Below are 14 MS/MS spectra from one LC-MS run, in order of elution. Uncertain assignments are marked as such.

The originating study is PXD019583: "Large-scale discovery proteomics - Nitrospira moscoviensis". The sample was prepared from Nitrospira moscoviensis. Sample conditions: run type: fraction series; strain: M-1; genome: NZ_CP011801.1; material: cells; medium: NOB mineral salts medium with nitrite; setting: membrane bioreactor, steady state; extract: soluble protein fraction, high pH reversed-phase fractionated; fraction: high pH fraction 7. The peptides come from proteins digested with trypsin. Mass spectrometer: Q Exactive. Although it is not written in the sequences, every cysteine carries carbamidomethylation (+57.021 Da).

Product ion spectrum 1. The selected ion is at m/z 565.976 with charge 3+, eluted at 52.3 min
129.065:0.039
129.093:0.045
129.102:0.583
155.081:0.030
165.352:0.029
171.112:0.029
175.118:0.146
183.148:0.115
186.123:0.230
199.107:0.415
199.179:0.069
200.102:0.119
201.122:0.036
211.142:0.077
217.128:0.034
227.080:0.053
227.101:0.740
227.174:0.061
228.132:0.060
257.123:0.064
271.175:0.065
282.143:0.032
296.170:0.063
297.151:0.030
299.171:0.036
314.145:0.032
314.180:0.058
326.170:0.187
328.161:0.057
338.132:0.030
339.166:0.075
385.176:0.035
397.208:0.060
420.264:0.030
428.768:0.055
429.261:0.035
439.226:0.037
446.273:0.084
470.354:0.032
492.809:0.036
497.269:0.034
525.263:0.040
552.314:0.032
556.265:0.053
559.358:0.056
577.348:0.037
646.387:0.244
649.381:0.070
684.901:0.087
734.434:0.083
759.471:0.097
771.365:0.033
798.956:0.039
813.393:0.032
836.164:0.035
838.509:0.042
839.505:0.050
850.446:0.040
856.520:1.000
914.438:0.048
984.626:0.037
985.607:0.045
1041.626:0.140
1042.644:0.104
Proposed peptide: QNTIILVTSAVHM(ox)PR, high, 90%
Modifications: oxidation on M13 | Cleavages seen: 4 of 14 | Taxon: Nitrospira moscoviensis
Interpreted peaks: 175.12 (y1) | 556.27 (y4) | 914.44 (y8) | 439.23 (b4-H2O) | 552.31 (b5-H2O) | 813.39 (y7)

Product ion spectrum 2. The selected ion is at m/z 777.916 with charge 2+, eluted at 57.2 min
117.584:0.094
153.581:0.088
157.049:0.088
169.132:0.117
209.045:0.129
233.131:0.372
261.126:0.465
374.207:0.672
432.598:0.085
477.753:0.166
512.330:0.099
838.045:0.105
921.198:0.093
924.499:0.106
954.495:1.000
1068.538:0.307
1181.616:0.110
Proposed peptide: M(ox)ILLNPGPVNVSER, high, 90%
Modifications: oxidation on M1 | Cleavages seen: 4 of 13 | Taxon: Nitrospira moscoviensis
Interpreted peaks: 954.50 (y9) | 374.21 (b3) | 261.13 (b2) | 233.13 (a2) | 1068.54 (y10) | 477.75 (y9++) | 1181.62 (y11)

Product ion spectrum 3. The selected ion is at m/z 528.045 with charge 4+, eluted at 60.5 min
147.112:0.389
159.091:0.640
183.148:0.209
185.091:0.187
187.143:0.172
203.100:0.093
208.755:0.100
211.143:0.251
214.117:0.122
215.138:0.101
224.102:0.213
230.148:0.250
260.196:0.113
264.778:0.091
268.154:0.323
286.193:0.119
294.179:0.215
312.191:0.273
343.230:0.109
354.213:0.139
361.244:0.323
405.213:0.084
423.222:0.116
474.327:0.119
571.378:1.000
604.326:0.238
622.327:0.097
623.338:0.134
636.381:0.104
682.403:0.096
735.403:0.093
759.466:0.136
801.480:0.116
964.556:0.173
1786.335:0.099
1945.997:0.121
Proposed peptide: TKLGVHQSLWGTTEPLTLK, very high, 99%
Modifications: none | Cleavages seen: 11 of 18 | Taxon: Nitrospira moscoviensis
Interpreted peaks: 571.38 (y5) | 159.09 (imm W) | 147.11 (y1) | 361.24 (y3) | 312.19 (internal-PLT) | 211.14 (internal-PL) | 230.15 (b2) | 604.33 (b11++) | 294.18 (internal-PLT-H2O) | 183.15 (internal-PL-CO) | 964.56 (b9) | 187.14 (internal-LT-CO) | 474.33 (y4) | 286.19 (y5++) | 801.48 (y7) | 260.20 (y2) | 343.23 (b3) | 636.38 (b6) | 215.14 (internal-LT) | 682.40 (y6-H2O)

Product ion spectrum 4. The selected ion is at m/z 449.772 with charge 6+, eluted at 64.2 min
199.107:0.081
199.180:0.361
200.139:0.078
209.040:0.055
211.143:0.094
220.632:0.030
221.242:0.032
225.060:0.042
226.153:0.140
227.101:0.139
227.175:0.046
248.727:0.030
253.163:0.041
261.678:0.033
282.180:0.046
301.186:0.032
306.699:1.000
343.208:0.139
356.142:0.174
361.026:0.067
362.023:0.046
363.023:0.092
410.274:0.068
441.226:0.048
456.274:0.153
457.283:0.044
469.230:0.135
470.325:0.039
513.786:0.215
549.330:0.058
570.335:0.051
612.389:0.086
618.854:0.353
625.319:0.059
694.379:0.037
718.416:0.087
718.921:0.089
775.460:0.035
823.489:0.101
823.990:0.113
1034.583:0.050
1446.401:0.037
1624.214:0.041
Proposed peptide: IIPKPEELKPIAKPIDLADLRPAR, high, 90%
Modifications: none | Cleavages seen: 9 of 23 | Taxon: Nitrospira moscoviensis
Interpreted peaks: 306.70 (y5++) | 199.18 (a2) | 618.85 (y11++) | 513.79 (y9++) | 356.14 (internal-PEE) | 456.27 (y8++) | 226.15 (internal-PK) | 227.10 (internal-PE) | 343.21 (y3) | 469.23 (internal-PEEL) | 823.99 (y15++ 13C) | 823.49 (y15++) | 211.14 (internal-IP) | 718.92 (y13++ 13C) | 718.42 (y13++) | 612.39 (y5) | 199.11 (internal-PE-CO) | 200.14 (internal-AK) | 410.27 (internal-KPIA) | 625.32 (internal-PIDLAD) | 549.33 (y15+++) | 570.34 (y10++) | 227.18 (b2) | 282.18 (internal-PIA) | 694.38 (internal-PKPEEL)

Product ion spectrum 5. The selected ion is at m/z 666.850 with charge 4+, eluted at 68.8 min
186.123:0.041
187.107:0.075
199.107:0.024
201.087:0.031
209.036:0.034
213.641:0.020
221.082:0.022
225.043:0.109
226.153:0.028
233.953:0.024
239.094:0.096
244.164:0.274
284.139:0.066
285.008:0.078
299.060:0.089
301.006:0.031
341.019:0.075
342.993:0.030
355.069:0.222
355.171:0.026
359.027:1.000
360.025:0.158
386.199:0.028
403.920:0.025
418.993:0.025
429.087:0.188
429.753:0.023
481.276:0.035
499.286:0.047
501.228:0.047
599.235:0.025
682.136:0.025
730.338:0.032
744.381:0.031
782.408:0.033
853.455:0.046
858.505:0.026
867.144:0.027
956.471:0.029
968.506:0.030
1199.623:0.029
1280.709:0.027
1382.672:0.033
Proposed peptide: SVAEGKLPWAPTEVNIDIKEQDPK, low, 60%
Interpreted peaks: 244.16 (y2) | 187.11 (b2) | 744.38 (y6) | 968.51 (b9) | 1199.62 (y10) | 226.15 (y2-H2O)

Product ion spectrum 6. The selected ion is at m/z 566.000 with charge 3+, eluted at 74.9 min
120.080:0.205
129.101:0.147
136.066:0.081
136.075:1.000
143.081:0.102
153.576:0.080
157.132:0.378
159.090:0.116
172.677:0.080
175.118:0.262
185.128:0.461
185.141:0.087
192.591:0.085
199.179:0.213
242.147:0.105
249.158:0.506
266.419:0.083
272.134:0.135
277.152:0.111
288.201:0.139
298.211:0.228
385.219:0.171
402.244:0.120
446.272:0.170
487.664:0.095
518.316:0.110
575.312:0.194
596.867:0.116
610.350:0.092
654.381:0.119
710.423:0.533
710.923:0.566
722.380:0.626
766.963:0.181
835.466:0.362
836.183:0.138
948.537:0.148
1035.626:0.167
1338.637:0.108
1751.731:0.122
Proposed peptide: YLLDRPPLAAALINR, high, 90%
Modifications: none | Cleavages seen: 5 of 14 | Taxon: Nitrospira moscoviensis
Interpreted peaks: 136.08 (imm Y) | 710.92 (y13++ 13C) | 710.42 (y13++) | 249.16 (a2) | 175.12 (y1) | 766.96 (y14++) | 385.22 (y3-NH3) | 1035.63 (y10) | 272.13 (y2-NH3) | 402.24 (y3) | 277.15 (b2) | 518.32 (y10++)
Probably mixed in: ALLLFETVAR, 2+, precursor 566.84. Ions: 185.13 (b2) | 298.21 (b3) | 446.27 (y4) | 575.31 (y5) | 722.38 (y6) | 835.47 (y7)

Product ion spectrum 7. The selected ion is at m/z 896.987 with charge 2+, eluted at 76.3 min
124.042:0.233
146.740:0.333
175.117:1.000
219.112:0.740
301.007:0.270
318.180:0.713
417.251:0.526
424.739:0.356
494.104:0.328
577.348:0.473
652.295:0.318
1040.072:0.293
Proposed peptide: AFVVVNSIDRDAFALR, high, 90%
Modifications: none | Cleavages seen: 5 of 15 | Taxon: Nitrospira moscoviensis
Interpreted peaks: 175.12 (y1) | 219.11 (b2) | 318.18 (b3) | 417.25 (b4) | 577.35 (y5)

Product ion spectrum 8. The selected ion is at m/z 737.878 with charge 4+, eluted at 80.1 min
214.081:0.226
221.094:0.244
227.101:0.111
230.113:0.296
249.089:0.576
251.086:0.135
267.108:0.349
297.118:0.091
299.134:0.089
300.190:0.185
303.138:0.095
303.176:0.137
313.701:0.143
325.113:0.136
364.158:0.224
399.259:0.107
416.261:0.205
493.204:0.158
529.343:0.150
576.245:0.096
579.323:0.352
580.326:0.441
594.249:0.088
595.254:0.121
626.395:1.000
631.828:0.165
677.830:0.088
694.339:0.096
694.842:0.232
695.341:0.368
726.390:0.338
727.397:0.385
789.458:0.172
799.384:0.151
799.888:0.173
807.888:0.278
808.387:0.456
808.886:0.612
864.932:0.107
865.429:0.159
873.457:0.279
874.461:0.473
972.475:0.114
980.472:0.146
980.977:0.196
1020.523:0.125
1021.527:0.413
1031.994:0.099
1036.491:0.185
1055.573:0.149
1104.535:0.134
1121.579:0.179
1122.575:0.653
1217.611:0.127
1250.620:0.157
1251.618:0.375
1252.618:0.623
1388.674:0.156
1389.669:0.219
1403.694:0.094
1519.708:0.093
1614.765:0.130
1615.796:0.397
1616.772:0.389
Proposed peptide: TQSVLVLHSDGIGTHWDANQYPGLLAR, high, 90%
Modifications: none | Cleavages seen: 7 of 26 | Taxon: Nitrospira moscoviensis
Interpreted peaks: 626.40 (y6) | 230.11 (b2) | 789.46 (y7) | 529.34 (y5) | 313.70 (y6++) | 1104.54 (y20++) | 1217.61 (y11) | 1403.69 (y12) | 299.13 (b3-H2O)

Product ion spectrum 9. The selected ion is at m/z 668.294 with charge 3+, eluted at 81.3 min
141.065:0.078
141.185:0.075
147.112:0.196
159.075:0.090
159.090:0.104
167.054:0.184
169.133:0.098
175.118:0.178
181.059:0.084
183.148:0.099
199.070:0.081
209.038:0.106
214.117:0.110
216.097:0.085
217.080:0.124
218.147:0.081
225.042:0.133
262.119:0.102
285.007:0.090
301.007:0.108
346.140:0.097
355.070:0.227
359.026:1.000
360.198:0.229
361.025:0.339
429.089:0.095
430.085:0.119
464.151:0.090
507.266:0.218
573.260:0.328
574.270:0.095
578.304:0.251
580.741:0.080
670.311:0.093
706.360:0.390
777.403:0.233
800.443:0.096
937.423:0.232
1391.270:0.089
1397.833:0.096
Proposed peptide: GESEFAVMSQCAGAAFGGAR, high, 90%
Modifications: only the fixed ones | Cleavages seen: 7 of 19 | Taxon: Nitrospira moscoviensis
Interpreted peaks: 706.36 (y8) | 578.30 (y6) | 777.40 (y9) | 937.42 (y10) | 360.20 (y4) | 507.27 (y5) | 175.12 (y1) | 262.12 (internal-FGG) | 159.08 (a2)

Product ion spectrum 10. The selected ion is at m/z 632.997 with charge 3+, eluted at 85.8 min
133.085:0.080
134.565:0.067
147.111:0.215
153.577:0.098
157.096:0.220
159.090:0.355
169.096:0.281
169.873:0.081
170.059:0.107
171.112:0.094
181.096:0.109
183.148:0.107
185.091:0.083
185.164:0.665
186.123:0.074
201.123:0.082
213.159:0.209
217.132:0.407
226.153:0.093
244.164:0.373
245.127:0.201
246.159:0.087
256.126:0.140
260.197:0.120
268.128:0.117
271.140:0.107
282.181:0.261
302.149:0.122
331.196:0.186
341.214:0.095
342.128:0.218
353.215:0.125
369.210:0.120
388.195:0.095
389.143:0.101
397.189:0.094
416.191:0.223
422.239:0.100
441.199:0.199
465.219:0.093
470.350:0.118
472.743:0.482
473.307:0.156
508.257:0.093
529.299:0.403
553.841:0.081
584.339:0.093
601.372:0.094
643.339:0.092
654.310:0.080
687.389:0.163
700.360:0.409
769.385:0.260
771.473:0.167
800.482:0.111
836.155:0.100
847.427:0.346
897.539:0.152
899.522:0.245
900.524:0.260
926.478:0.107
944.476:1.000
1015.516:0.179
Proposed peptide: VIWDSPALAPFGNPTSPK, very high, 99%
Modifications: none | Cleavages seen: 11 of 17 | Taxon: Nitrospira moscoviensis
Interpreted peaks: 944.48 (y9) | 185.16 (a2) | 472.74 (y9++) | 700.36 (y7) | 217.13 (internal-PF-CO) | 529.30 (y5) | 244.16 (y2) | 159.09 (imm W) | 847.43 (y8) | 169.10 (internal-PA) | 282.18 (internal-PAL) | 769.39 (b7) | 416.19 (internal-PFGN) | 157.10 (y3-H2O++) | 147.11 (y1) | 213.16 (b2) | 245.13 (internal-PF) | 331.20 (y3) | 1015.52 (y10) | 256.13 (internal-SPA) | 353.22 (internal-PALA) | 302.15 (internal-PFG) | 369.21 (internal-SPAL) | 389.14 (internal-WDS) | 226.15 (y2-H2O) | 508.26 (y10++) | 643.34 (y6) | 185.09 (internal-SP)

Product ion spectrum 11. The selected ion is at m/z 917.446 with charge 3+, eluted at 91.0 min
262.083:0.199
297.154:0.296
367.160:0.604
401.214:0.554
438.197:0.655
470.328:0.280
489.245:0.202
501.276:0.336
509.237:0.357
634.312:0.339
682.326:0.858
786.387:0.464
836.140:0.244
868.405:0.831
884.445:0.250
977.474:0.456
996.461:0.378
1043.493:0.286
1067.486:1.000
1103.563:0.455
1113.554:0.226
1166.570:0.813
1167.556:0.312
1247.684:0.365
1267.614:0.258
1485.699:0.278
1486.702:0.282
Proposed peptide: (pyro)-QTPGAAPWHALTAEAVVAQWGSHPER, high, 90%
Modifications: cyclisation to pyroglutamate on the N-terminus | Cleavages seen: 10 of 25 | Taxon: Nitrospira moscoviensis
Interpreted peaks: 682.33 (y6) | 868.41 (y7) | 1166.57 (y10) | 438.20 (b5) | 367.16 (b4) | 401.21 (y3) | 996.46 (y8) | 509.24 (b6) | 634.31 (b13-H2O++) | 297.15 (internal-PGAA) | 1486.70 (b15 13C) | 1485.70 (b15) | 1267.61 (b13-H2O) | 1113.55 (b11)

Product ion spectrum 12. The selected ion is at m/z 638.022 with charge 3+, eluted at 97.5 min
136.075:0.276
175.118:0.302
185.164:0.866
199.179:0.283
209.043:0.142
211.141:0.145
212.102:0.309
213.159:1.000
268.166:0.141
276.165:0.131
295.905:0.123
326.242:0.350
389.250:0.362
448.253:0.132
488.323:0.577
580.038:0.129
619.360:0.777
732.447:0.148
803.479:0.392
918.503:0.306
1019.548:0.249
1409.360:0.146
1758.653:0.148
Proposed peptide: VLIIDPNQTDALMVLTR, very high, 99%
Modifications: none | Cleavages seen: 11 of 16 | Taxon: Nitrospira moscoviensis
Interpreted peaks: 213.16 (b2) | 185.16 (a2) | 619.36 (y5) | 488.32 (y4) | 803.48 (y7) | 389.25 (y3) | 326.24 (b3) | 212.10 (internal-PN) | 918.50 (y8) | 175.12 (y1) | 1019.55 (y9) | 732.45 (y6) | 276.17 (y2)

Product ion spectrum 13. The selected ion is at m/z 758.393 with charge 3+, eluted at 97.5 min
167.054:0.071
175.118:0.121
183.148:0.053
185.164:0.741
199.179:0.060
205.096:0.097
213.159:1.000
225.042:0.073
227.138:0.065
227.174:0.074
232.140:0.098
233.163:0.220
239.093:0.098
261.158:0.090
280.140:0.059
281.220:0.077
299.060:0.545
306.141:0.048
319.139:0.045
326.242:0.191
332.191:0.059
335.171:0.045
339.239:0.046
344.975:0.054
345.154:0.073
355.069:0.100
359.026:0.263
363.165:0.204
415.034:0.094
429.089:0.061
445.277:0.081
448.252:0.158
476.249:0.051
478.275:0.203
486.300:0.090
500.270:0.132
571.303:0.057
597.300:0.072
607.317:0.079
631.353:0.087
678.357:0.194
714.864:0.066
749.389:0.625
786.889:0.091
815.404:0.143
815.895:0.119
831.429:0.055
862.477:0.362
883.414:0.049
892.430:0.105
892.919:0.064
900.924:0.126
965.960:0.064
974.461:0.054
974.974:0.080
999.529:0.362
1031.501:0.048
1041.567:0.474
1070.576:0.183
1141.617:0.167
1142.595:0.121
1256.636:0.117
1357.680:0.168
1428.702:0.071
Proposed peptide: VLLFGNGGSATDAAHIAAEFVGR, very high, 99%
Modifications: none | Cleavages seen: 18 of 22 | Taxon: Nitrospira moscoviensis
Interpreted peaks: 213.16 (b2) | 185.16 (a2) | 749.39 (y7) | 862.48 (y8) | 999.53 (y9) | 233.16 (internal-LF-CO) | 478.28 (y4) | 678.36 (y6) | 326.24 (b3) | 1070.58 (y10) | 1357.68 (y13) | 1141.62 (y11) | 815.40 (y17++) | 500.27 (y9++) | 900.92 (y19++) | 175.12 (y1) | 1256.64 (y12) | 892.43 (y19-NH3++) | 232.14 (y2) | 205.10 (internal-FG) | 786.89 (y16++) | 261.16 (internal-LF) | 607.32 (y5) | 227.17 (internal-LL) | 1428.70 (y14) | 714.86 (y14++) | 965.96 (y20-NH3++) | 199.18 (internal-LL-CO) | 280.14 (internal-AAH) | 571.30 (y11++) | 974.46 (y20++) | 319.14 (internal-FGN)

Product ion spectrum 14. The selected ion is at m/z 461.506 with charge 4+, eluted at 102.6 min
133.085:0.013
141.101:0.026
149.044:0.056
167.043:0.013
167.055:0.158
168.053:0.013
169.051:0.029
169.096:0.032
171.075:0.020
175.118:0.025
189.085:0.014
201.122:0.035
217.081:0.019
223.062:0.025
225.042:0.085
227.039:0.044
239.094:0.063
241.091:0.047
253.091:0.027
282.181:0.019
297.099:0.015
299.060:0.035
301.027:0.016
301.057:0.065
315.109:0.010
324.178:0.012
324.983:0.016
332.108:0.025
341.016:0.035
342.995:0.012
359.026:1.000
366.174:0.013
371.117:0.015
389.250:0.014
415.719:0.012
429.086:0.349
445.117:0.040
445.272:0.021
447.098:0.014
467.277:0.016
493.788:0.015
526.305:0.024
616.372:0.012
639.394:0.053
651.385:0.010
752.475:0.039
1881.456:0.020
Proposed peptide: TDDLPALIDHILHTLR, high, 90%
Modifications: none | Cleavages seen: 9 of 15 | Taxon: Nitrospira moscoviensis
Interpreted peaks: 639.39 (y5) | 752.48 (y6) | 175.12 (y1) | 332.11 (b3) | 526.31 (y4) | 445.27 (y7++) | 217.08 (b2) | 189.09 (a2) | 389.25 (y3) | 651.39 (y11++)